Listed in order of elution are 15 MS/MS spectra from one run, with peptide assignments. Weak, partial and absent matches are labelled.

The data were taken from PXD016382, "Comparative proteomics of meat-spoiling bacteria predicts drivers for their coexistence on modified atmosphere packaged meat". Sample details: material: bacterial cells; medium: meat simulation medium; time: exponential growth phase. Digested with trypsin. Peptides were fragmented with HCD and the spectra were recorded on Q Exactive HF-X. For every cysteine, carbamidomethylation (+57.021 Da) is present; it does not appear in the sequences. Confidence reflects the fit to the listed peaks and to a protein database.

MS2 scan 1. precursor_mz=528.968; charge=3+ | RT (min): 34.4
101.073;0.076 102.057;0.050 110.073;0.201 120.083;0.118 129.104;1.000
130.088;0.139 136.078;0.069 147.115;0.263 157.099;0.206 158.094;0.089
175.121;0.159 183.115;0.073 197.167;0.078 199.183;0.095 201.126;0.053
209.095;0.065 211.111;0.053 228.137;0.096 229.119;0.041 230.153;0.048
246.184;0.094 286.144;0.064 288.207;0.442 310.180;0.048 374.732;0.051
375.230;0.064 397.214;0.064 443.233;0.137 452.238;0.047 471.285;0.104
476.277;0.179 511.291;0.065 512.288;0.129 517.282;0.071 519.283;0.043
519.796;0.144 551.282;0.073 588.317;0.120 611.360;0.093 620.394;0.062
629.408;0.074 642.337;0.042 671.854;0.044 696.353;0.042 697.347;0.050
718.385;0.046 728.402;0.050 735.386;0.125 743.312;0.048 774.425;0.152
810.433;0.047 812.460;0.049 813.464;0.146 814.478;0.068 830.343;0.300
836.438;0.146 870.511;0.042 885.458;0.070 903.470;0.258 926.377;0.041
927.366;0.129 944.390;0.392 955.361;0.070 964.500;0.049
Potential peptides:
  KILQHQTFANDLR via the M+1 peak 99%
Backbone bonds with an ion: 10 of 12; From protein: Transcription-repair-coupling factor (mfd, A0AAW9JMN0); Order taken from the database: L3-Q4, N10-D11
Explained peaks:
- imm. Q, 101.073
- imm. H, 110.073
- imm. F, 120.083
- y1-NH3, 158.094
- y1, 175.121
- y2, 288.207
- b6++, 374.732
- b6++ isotope, 375.230
- y4, 517.282
- y9++, 551.282
- y5, 588.317
- b5, 620.394
- y11++, 671.854
- y12++, 728.402
- y6, 735.386
- y7, 836.438
- y8, 964.500

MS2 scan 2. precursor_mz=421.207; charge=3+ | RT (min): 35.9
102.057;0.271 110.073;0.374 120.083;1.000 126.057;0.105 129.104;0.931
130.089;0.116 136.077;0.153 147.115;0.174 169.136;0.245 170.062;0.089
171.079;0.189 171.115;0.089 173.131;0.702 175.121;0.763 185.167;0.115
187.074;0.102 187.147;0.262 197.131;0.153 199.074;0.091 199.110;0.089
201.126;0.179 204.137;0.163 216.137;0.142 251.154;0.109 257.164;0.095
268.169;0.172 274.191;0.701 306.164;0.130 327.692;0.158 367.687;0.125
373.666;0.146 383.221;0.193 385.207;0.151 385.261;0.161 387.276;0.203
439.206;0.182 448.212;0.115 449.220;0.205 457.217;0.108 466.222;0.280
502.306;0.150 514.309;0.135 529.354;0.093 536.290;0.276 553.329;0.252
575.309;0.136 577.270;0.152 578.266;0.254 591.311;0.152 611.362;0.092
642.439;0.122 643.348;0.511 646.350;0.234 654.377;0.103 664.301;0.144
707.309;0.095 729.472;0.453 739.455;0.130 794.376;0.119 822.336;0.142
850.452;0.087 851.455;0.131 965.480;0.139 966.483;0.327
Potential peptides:
  ESIHEEDFVR via the M+1 peak 99%
Backbone bonds with an ion: 5 of 9; From protein: ABC-F family ATP-binding cassette domain-containing protein (RAK27_10095, A0AAW9JRB0); Order taken from the database: E1-I3, D7-F8
Explained peaks:
- a1, 102.057
- imm. H, 110.073
- imm. F, 120.083
- y1, 175.121
- b2-H2O, 199.074
- y2-NH3, 257.164
- y2, 274.191
- b4-H2O, 449.220
- y7-H2O++, 457.217
- y7++, 466.222
- y4, 536.290
- b5-H2O, 578.266
- b6-H2O, 707.309
- y6, 794.376
- b7-H2O, 822.336

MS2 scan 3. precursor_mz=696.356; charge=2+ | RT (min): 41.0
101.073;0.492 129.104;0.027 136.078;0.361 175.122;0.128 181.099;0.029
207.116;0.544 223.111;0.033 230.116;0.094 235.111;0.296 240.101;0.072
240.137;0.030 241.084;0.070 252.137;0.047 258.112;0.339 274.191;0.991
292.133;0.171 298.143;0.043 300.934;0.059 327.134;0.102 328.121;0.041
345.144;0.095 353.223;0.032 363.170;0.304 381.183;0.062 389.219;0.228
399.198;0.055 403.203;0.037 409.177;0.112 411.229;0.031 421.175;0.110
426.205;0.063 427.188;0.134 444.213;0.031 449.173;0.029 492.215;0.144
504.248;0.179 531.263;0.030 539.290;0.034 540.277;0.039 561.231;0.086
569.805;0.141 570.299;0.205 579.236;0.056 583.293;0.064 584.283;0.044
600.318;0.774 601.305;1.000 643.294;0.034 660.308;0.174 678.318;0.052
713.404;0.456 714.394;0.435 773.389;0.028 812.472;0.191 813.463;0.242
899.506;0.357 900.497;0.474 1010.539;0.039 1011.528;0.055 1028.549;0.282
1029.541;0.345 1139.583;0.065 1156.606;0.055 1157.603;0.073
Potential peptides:
  AYQESVLPNDVR via the M+1 peak 70%
  AYQESVLPN[Deamidated]DVR 20%
Either deamidation, or the instrument picked a heavier isotope.
From protein: Transketolase (tkt, A0AAW9JZU0)
Explained peaks for the leading candidate:
- imm. Q, 101.073
- imm. Y, 136.078
- y1, 175.122
- a2, 207.116
- internal QE-CO, 230.116
- b2, 235.111
- internal QE-H2O, 240.101
- internal QE, 258.112
- y2, 274.191
- internal YQ, 292.133
- internal PND, 327.134
- internal QES, 345.144
- b3, 363.170
- y3, 389.219
- internal YQE, 421.175
- internal PNDV, 426.205
- internal QESV, 444.213
- b4, 492.215
- y10-H2O++, 569.805
- y10-NH3++, 570.299
- y5-NH3, 583.293
- y5, 600.318
- b6-H2O, 660.308
- b6, 678.318
- y6, 713.404
- b7-H2O, 773.389
- y7, 812.472
- y8, 899.506
- y9-H2O, 1010.539
- y9-NH3, 1011.528
- y9, 1028.549
- y10-NH3, 1139.583
- y10, 1156.606
- y10 isotope, 1157.603

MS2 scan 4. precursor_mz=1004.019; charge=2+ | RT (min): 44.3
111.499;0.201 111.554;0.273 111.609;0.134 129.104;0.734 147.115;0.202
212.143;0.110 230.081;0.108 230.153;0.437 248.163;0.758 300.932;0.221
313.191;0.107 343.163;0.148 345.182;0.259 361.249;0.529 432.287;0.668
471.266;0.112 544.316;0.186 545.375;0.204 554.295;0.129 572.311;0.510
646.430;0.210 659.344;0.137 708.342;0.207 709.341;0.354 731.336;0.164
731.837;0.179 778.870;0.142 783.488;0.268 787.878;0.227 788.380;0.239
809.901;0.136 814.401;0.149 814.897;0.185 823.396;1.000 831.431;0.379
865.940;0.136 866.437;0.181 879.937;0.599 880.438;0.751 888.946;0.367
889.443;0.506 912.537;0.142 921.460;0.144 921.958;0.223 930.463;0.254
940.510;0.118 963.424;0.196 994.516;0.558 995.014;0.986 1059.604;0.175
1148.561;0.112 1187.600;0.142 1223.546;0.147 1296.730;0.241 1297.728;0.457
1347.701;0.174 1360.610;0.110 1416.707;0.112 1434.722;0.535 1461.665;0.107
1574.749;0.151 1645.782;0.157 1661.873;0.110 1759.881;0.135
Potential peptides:
  TKDGGLSCQFEHTLAITK via the M+1 peak 50%
  TKDGGISCQFEHTLAITK via the M+1 peak 50%
I/L variants: identical fragment masses.
Explained peaks for the leading candidate:
- y1-H2O, 129.104
- y1, 147.115
- b2-H2O, 212.143
- internal DGG, 230.081
- b2, 230.153
- y2, 248.163
- internal DGGL, 343.163
- b3, 345.182
- y3, 361.249
- y4, 432.287
- a6, 544.316
- y5, 545.375
- b6-H2O, 554.295
- b6, 572.311
- b7, 659.344
- b13++, 731.336
- b13++ isotope, 731.837
- b14-H2O++, 778.870
- y7, 783.488
- b14++, 787.878
- b14++ isotope, 788.380
- b15++, 823.396
- y15++, 831.431
- b16++, 879.937
- y16-NH3++, 880.438
- y16++, 888.946
- y16++ isotope, 889.443
- b17-H2O++, 921.460
- b17-NH3++, 921.958
- b17++, 930.463
- prec-H2O++, 994.516
- prec-H2O++ isotope, 995.014
- y9, 1059.604
- b11, 1223.546
- y11, 1347.701
- b12, 1360.610
- y12-H2O, 1416.707
- y12, 1434.722
- b13, 1461.665
- b14, 1574.749
- b15, 1645.782

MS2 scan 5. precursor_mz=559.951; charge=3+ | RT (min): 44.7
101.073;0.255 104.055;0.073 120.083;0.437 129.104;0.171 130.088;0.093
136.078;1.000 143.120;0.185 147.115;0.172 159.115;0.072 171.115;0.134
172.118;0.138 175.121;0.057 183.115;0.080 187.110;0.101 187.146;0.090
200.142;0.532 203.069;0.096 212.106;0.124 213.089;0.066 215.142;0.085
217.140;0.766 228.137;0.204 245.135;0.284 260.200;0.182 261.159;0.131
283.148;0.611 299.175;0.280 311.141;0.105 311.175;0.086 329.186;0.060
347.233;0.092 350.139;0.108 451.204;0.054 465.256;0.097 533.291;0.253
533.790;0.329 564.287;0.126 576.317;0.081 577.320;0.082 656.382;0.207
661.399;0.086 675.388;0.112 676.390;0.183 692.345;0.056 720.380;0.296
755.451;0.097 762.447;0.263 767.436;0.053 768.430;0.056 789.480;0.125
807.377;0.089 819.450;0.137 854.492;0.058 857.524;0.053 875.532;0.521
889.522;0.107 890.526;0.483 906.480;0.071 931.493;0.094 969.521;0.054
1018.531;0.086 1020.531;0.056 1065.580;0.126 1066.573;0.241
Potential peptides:
  YFSDVPDATAHVN[Deamidated]LK 55%
Explained peaks:
- imm. F, 120.083
- y1-H2O, 129.104
- y1-NH3, 130.088
- imm. Y, 136.078
- y1, 147.115
- y2, 260.200
- a2, 283.148
- b2, 311.141
- internal FSD, 350.139
- internal HVN[Deamidated]L, 465.256
- y10++, 533.790
- y8, 854.492
- y9, 969.521
- y10, 1066.573

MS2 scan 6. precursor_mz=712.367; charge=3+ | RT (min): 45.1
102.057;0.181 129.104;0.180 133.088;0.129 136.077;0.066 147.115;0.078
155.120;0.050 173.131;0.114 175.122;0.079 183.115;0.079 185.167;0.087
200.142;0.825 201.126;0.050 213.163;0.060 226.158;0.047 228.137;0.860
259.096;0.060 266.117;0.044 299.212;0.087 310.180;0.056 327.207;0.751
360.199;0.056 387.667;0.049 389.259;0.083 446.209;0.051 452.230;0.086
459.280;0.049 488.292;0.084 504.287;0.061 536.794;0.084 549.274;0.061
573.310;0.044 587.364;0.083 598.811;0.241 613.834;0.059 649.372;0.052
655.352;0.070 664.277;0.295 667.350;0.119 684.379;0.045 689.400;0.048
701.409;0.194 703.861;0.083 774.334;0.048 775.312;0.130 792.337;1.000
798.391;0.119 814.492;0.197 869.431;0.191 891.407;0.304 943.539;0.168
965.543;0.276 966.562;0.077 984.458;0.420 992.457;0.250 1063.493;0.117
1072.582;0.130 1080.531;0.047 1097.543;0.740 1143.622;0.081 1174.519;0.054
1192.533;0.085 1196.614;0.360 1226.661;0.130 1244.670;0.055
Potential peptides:
  KPYVVNIEEATVQN[Ammonia-loss]DNYR 35%
Explained peaks:
- imm. E, 102.057
- imm. Y, 136.077
- y1, 175.122
- b2, 226.158
- internal VNI, 327.207
- internal PYV, 360.199
- y6-H2O++, 387.667
- y7++, 446.209
- y3, 452.230
- b4, 488.292
- b9++, 536.794
- internal PYVVN, 573.310
- b5, 587.364
- b11-H2O++, 613.834
- y5, 664.277
- b6-NH3, 684.379
- b6, 701.409
- y6-H2O, 774.334
- y6-NH3, 775.312
- y6, 792.337
- b7, 814.492
- y7, 891.407
- b8, 943.539
- y8, 992.457
- y9, 1063.493
- b9, 1072.582
- b10, 1143.622
- y10-H2O, 1174.519
- y10, 1192.533
- b11-H2O, 1226.661
- b11, 1244.670

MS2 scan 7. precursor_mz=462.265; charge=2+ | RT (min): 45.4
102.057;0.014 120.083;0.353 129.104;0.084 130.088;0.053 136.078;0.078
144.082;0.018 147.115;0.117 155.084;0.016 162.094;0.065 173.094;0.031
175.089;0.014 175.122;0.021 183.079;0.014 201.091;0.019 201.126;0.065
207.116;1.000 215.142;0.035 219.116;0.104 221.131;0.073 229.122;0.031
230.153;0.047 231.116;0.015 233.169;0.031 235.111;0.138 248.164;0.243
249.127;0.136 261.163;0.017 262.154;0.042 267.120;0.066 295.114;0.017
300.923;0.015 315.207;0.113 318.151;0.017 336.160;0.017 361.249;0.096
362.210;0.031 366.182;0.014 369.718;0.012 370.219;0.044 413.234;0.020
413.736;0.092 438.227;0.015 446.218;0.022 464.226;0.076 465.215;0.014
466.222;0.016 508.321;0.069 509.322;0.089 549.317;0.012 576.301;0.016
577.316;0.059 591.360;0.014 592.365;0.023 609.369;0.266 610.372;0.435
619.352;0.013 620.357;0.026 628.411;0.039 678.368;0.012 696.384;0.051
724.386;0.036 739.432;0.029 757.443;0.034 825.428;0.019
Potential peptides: none found

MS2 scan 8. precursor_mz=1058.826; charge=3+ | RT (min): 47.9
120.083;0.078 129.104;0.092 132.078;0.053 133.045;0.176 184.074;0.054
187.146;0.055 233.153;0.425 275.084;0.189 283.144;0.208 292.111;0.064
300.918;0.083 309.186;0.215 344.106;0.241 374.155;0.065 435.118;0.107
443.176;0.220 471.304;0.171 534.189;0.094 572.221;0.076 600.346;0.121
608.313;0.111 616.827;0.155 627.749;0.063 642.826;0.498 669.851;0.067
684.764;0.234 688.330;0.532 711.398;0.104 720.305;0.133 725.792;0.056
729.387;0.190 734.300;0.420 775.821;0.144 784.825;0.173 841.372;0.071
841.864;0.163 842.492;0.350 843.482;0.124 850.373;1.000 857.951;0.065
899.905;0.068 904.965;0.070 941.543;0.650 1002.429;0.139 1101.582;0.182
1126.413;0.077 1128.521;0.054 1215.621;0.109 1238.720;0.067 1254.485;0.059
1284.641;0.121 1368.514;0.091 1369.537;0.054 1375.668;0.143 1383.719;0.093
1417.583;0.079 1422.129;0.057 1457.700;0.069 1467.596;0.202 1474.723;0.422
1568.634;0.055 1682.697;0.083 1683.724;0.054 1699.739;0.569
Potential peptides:
  KATAVEEIVCNCVPGQ[Deamidated]CECKEHQNVTI 45%
  KATAVEEIVCNCVPGQCECKEHQN[Deamidated]VTI 35%
  KATAVEEIVCNCVPGQCECKEHQ[Deamidated]NVTI 10%
From protein: CopY/TcrY family copper transport repressor (RAK27_05980, A0AAW9JX34)
Explained peaks for the leading candidate:
- imm. C(cam), 133.045
- y2, 233.153
- internal VCN, 374.155
- internal CNC, 435.118
- b5, 471.304
- internal VCNC, 534.189
- b6, 600.346
- b11++, 608.313
- b12++, 688.330
- b7, 729.387
- b9, 941.543
- b10, 1101.582
- b11, 1215.621
- b24++, 1422.129
- b13-NH3, 1457.700
- b13, 1474.723
- y14-NH3, 1683.724

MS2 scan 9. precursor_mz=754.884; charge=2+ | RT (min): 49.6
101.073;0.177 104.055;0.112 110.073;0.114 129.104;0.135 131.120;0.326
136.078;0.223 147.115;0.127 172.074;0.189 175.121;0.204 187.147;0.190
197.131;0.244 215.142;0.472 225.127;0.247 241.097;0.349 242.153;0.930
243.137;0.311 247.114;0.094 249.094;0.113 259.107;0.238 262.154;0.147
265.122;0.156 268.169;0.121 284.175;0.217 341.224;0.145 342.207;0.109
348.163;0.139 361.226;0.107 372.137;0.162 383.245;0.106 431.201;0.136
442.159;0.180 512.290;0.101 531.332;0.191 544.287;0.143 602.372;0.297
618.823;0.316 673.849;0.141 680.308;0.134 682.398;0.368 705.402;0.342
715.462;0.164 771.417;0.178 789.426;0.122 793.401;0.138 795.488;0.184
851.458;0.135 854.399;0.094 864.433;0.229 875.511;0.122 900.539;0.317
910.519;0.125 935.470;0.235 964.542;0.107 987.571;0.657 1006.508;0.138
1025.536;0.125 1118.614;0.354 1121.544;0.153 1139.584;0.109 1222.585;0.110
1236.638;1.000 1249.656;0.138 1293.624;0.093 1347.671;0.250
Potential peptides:
  NGSMMSGQIAGLVSR via the M+1 peak 99%
Backbone bonds with an ion: 11 of 14; From protein: Probable nitronate monooxygenase (fabK, A0AAW9K4D0); Order taken from the database: N1-G2, G7-Q8, G11-L12
Explained peaks:
- imm. Q, 101.073
- imm. M, 104.055
- b2, 172.074
- y1, 175.121
- b3-H2O, 241.097
- internal IAG, 242.153
- b3, 259.107
- y2, 262.154
- internal AGLV, 341.224
- y3, 361.226
- b4-H2O, 372.137
- y5, 531.332
- y6, 602.372
- y7, 715.462
- y9, 900.539
- y10, 987.571
- y11, 1118.614
- y12, 1249.656

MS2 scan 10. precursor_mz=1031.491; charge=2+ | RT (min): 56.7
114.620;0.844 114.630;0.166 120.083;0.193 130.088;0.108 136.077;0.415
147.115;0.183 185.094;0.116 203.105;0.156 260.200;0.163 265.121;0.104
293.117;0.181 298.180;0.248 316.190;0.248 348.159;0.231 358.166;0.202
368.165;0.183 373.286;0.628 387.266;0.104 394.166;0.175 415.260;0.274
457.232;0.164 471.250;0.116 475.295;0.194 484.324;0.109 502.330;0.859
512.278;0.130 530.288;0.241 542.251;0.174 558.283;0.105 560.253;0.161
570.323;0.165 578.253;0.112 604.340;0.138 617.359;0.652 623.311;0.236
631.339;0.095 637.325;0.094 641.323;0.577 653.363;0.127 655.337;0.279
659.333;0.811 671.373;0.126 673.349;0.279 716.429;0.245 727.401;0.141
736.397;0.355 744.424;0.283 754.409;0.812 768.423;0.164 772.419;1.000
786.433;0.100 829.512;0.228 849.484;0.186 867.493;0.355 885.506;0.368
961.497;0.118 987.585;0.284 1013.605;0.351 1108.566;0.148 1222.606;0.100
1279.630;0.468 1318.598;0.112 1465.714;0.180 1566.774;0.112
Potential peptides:
  TTYETWGNFEDLETNLK via the M+1 peak 99%
Backbone bonds with an ion: 11 of 16; From protein: Phosphoglucomutase (RAK27_08770, A0AAW9K4Y3); Order taken from the database: Y3-E4, E10-L12, T14-N15
Explained peaks:
- imm. F, 120.083
- y1-NH3, 130.088
- imm. Y, 136.077
- y1, 147.115
- b2-H2O, 185.094
- b2, 203.105
- y2, 260.200
- b3-H2O, 348.159
- y4, 475.295
- b5-H2O, 578.253
- y5, 604.340
- y8, 961.497
- y9, 1108.566
- y10, 1222.606
- y11, 1279.630
- y12, 1465.714
- y13, 1566.774

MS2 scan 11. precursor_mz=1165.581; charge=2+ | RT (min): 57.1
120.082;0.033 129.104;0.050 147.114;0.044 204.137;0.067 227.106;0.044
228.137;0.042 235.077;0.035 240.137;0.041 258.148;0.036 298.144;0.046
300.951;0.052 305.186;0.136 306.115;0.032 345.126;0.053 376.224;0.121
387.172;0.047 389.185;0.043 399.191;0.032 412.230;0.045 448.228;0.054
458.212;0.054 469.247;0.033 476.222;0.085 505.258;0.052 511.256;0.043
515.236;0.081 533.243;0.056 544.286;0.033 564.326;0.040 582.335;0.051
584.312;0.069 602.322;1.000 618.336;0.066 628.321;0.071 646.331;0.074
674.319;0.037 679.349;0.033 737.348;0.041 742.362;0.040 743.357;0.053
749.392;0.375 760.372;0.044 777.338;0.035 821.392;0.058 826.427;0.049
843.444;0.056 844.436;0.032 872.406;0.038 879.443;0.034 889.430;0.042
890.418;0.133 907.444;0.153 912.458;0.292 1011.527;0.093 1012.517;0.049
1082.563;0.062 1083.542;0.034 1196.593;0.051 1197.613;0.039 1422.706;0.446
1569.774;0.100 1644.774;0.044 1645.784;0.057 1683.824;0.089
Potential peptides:
  GLSM[Oxidation]AGLNFPENAVYFPEATGK via the M+1 peak 99%
Backbone bonds with an ion: 15 of 21; From protein: choloylglycine hydrolase (bsh, A0AAW9JR58); Order taken from the database: G1-S3, M4-A5, P10-N12, P17-E18
Explained peaks:
- imm. F, 120.082
- y1-H2O, 129.104
- y1, 147.114
- y2, 204.137
- internal PE, 227.106
- internal LN, 228.137
- internal SM[Oxidation], 235.077
- b3-H2O, 240.137
- b3, 258.148
- internal PEA, 298.144
- y3, 305.186
- internal SM[Oxidation]A, 306.115
- y4, 376.224
- b4-H2O, 387.172
- internal PEAT, 399.191
- a5, 448.228
- b5-H2O, 458.212
- b6-CH4SO, 469.247
- b5, 476.222
- internal PENAV, 511.256
- b6-H2O, 515.236
- b6, 533.243
- b7-CH4SO, 582.335
- y6-H2O, 584.312
- y6, 602.322
- a7, 618.336
- b7-H2O, 628.321
- b7, 646.331
- internal PENAVY, 674.319
- b8-H2O, 742.362
- y7, 749.392
- b8, 760.372
- b9-CH4SO, 843.444
- a9, 879.443
- b9-H2O, 889.430
- b9-NH3, 890.418
- b9, 907.444
- y8, 912.458
- y9, 1011.527
- y10, 1082.563
- y13, 1422.706
- y14, 1569.774
- y15, 1683.824

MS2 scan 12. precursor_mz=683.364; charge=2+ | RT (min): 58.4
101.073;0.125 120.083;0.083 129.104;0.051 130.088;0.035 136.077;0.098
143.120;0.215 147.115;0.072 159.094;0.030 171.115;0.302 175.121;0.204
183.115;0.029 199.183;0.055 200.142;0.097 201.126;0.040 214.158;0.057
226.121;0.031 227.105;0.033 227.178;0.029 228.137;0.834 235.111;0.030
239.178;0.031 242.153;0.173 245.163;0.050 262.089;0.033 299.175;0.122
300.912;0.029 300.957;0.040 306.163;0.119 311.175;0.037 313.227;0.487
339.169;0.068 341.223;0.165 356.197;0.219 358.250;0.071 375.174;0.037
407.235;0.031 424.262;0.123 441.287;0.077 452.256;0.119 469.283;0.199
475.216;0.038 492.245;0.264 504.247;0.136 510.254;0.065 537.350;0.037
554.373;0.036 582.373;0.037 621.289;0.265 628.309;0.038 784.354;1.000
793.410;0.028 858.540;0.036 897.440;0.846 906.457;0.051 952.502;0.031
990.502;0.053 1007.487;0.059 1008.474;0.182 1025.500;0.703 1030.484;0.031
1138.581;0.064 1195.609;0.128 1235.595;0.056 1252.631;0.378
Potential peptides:
  IGGLQIYEWMR 99%
Backbone bonds with an ion: 10 of 10; From protein: L-lactate dehydrogenase (ldh, A0AAW9JV33); Order taken from the database: none
Explained peaks:
- imm. Q, 101.073
- imm. Y, 136.077
- a2, 143.120
- imm. W, 159.094
- b2, 171.115
- y1, 175.121
- a3, 200.142
- internal LQ-CO, 214.158
- b3, 228.137
- internal LQ, 242.153
- internal GLQ, 299.175
- y2, 306.163
- a4, 313.227
- b4, 341.223
- internal GGLQ, 356.197
- a5, 441.287
- b5-NH3, 452.256
- b5, 469.283
- y3-NH3, 475.216
- y3, 492.245
- y7-H2O++, 504.247
- a6, 554.373
- b6, 582.373
- y4, 621.289
- y5, 784.354
- y6, 897.440
- y7-H2O, 1007.487
- y7-NH3, 1008.474
- y7, 1025.500
- y8, 1138.581
- y9, 1195.609
- y10-NH3, 1235.595
- y10, 1252.631

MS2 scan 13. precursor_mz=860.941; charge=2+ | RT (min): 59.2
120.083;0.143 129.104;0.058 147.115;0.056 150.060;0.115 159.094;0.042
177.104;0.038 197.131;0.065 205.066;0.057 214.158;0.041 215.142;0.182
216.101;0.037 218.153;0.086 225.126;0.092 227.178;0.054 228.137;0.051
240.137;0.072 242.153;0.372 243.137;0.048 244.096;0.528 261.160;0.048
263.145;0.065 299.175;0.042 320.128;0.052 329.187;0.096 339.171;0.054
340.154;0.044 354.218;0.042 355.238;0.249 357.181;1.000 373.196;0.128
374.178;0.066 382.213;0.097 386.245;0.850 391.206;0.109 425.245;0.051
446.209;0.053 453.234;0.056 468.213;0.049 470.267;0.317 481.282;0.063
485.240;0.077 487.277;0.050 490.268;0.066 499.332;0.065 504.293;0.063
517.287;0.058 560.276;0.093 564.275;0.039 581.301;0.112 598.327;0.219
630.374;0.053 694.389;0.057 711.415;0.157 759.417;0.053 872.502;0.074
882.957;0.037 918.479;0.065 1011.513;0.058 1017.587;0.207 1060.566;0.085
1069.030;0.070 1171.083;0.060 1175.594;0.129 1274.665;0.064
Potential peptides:
  AGLGM[Oxidation]VDGMLEMIPAAK via the M+1 peak 99%
Backbone bonds with an ion: 12 of 16; From protein: Uracil phosphoribosyltransferase (upp, A0AAW9K1K4); Order taken from the database: A1-L3, G8-M9, P14-A15
Explained peaks:
- y1-H2O, 129.104
- y1, 147.115
- a3, 214.158
- y2, 218.153
- internal GLG, 228.137
- internal PAA, 240.137
- b3, 242.153
- b4, 299.175
- internal MLE, 374.178
- b5-CH4SO, 382.213
- y4, 386.245
- b5, 446.209
- b6-CH4SO, 481.282
- y5, 499.332
- y6, 630.374
- y7, 759.417
- y8, 872.502
- y10, 1060.566
- y11, 1175.594
- y12, 1274.665

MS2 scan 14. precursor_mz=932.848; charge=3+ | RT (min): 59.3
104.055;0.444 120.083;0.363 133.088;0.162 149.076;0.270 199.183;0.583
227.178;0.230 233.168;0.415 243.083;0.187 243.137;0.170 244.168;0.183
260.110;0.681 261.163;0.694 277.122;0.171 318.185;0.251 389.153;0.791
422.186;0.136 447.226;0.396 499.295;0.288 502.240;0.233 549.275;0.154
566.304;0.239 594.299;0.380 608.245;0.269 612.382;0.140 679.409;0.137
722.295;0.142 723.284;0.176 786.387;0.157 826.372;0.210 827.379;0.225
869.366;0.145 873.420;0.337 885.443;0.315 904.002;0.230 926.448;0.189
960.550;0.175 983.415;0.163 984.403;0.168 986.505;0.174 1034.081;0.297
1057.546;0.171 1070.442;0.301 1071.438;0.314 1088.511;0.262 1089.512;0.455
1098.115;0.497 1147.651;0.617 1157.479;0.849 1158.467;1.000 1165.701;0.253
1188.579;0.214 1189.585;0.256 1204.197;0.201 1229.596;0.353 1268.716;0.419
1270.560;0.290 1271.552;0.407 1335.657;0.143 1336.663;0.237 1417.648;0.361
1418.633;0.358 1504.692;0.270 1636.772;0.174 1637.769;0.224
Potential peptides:
  MQEIVQFIRPEMQPETIILGPTPK via the M+1 peak 90%
Backbone bonds with an ion: 11 of 23; From protein: Replication restart protein PriA (priA, A0AAW9K0J3); Order taken from the database: M1-Q2, R9-Q13, P14-I18, G20-T22, P23-K24
Explained peaks:
- imm. M, 104.055
- imm. F, 120.083
- b2-NH3, 243.083
- y2, 244.168
- b2, 260.110
- b3, 389.153
- y5, 499.295
- b4, 502.240
- y6, 612.382
- y16++, 904.002
- y17++, 960.550
- y18++, 1034.081
- y19++, 1098.115
- y20++, 1147.651
- y11, 1165.701
- y21++, 1204.197
- y22++, 1268.716

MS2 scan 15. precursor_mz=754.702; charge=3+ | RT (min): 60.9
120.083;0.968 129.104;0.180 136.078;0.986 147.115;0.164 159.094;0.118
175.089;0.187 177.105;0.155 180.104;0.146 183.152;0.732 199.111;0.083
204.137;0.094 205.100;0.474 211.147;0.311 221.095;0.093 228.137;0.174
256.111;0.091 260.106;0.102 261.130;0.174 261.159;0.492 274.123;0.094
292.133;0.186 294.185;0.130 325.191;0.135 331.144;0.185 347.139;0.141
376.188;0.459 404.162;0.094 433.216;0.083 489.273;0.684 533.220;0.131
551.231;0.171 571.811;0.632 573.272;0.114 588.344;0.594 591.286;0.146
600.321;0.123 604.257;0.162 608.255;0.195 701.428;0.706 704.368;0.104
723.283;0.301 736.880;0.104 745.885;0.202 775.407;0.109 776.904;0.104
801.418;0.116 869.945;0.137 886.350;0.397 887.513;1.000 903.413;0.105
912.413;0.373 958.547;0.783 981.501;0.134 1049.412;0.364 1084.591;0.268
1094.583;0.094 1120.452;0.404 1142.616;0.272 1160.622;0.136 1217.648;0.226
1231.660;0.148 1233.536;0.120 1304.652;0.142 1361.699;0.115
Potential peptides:
  YGNGMWSIYMSHGGLEAIFK via the M+1 peak 65%
Explained peaks:
- imm. F, 120.083
- y1-H2O, 129.104
- imm. Y, 136.078
- y1, 147.115
- imm. W, 159.094
- y3++, 204.137
- b2, 221.095
- y2, 294.185
- y14++, 776.904
- y15++, 869.945